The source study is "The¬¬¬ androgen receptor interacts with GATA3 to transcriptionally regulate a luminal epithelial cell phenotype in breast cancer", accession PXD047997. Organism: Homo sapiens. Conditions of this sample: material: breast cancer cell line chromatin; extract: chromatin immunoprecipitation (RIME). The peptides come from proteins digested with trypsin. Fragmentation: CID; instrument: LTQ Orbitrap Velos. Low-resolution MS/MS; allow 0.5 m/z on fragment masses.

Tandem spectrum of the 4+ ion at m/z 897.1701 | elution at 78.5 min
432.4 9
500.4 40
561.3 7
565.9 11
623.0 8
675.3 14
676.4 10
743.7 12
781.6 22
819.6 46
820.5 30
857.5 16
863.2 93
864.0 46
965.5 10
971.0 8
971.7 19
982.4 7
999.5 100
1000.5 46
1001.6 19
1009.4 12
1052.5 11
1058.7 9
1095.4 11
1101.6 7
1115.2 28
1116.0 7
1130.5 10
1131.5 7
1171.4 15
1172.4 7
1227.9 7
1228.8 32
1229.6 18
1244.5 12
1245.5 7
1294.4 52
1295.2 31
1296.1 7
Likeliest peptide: ADAQQN[+0.9840]KFN[+0.9840]KDQQSAFYEILNMPNLNEEQR
ID confidence: 10%
Next best: ADAQQN[+0.9840]KFNKDQQ[+0.9840]SAFYEILNMPNLNEEQR 5%; ADAQQN[+0.9840]KFNKDQ[+0.9840]QSAFYEILNMPNLNEEQR 5%; ADAQQNKFN[+0.9840]KDQQ[+0.9840]SAFYEILNMPNLNEEQR 5%; none of these 75%
Same sequence; the site is what is uncertain.
Measured neutral mass: 3584.651 Da
Matched peaks (first sequence): 432.4 (y3), 500.4 (y8(2+)), 561.3 (y4), 565.9 (y9(2+)), 623.0 (y10(2+) or b11-18(2+)), 675.3 (y5), 743.7 (b19(3+)), 781.6 (b20(3+)), 819.6 (b21(3+)), 863.2 (b22(3+)), 999.5 (y8), 1000.5 (y8 13C), 1009.4 (b26(3+)), 1052.5 (b27(3+)), 1058.7 (b18(2+)), 1095.4 (b28(3+)), 1115.2 (b19(2+)), 1130.5 (y9), 1131.5 (y9 13C), 1171.4 (b20(2+)), 1228.8 (b21(2+)), 1244.5 (y10 or b11-18), 1294.4 (b22(2+))